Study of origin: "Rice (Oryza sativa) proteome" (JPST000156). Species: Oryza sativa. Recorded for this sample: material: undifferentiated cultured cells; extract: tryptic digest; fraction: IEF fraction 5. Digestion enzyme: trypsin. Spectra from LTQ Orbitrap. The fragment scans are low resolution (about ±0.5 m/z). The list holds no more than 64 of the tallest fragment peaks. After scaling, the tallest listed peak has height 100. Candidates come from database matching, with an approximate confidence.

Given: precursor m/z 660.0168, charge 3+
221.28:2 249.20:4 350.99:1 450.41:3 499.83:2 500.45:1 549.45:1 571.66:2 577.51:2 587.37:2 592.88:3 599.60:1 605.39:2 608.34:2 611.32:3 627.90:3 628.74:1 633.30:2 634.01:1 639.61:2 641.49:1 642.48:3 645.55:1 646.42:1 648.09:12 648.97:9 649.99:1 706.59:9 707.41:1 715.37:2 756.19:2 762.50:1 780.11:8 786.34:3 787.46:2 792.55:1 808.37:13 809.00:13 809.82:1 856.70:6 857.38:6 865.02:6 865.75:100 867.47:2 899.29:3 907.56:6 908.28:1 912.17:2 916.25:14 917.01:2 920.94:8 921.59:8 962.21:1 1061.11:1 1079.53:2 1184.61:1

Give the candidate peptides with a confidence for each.
FTNGFNLADVIAQHVGFK
Probability correct: 99%

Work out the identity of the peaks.
a2 at 221.28, b2 at 249.20, y16^3 at 577.51, y5 at 587.37, y11^2 at 592.88, y17^3 at 611.32, y13^2 at 706.59, y14^2 at 780.11, y7 at 786.34, y15^2 at 808.37, y16^2 at 865.75, y17^2 at 916.25

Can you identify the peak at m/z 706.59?
m/z: 706.59 | Ion: y13^2 | Description: the last 13 residues (NLADVIAQHVGFK), charge 2+

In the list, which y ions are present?
y5, y7, y11, y13, y14, y15, y16 and y17.